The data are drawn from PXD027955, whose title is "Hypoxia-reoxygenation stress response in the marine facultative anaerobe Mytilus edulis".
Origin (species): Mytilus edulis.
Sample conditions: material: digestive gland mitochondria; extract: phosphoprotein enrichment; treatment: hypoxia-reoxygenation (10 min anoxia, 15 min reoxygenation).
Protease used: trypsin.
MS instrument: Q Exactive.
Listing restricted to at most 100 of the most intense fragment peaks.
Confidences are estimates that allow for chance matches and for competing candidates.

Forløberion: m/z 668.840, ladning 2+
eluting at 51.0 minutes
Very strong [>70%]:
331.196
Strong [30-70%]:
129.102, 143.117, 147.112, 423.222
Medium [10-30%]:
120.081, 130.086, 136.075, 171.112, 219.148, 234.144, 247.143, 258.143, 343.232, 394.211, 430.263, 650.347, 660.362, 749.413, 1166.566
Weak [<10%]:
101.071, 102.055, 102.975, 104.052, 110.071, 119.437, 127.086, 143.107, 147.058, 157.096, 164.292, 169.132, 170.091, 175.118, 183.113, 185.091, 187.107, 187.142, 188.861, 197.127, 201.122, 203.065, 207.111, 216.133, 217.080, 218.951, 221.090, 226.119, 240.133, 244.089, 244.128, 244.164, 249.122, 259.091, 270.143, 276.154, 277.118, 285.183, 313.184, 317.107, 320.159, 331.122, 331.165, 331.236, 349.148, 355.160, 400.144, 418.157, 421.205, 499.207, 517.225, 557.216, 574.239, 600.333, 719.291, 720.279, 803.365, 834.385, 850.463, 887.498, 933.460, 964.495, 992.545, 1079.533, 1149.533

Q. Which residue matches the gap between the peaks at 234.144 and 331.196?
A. The distance between the peaks is 97.052, which fits the residue mass of proline (P), 97.053.

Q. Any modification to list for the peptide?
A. None.

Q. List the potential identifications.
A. AVSDNTVGYVPSK
Posterior probability: 0.99
Other contenders: nothing close

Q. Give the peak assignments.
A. 129.102 -> y1-H2O, 130.086 -> y1-NH3, 136.075 -> immonium Y, 143.117 -> a2, 147.112 -> y1, 157.096 -> internal VG, 169.132 -> internal VP-CO, 171.112 -> b2, 183.113 -> internal TV-H2O, 185.091 -> internal PS, 187.107 -> internal VS, 197.127 -> internal VP, 201.122 -> internal TV, 203.065 -> internal SD, 216.133 -> y2-H2O, 221.090 -> internal GY, 234.144 -> y2, 240.133 -> b3-H2O, 258.143 -> b3, 313.184 -> y3-H2O, 317.107 -> internal SDN, 320.159 -> internal VGY, 331.122 -> internal DNT, 331.196 -> y3, 355.160 -> b4-H2O, 418.157 -> internal SDNT, 421.205 -> internal TVGY, 430.263 -> y4, 650.347 -> y6, 749.413 -> y7, 850.463 -> y8, 1079.533 -> y10, 1149.533 -> y11-NH3, 1166.566 -> y11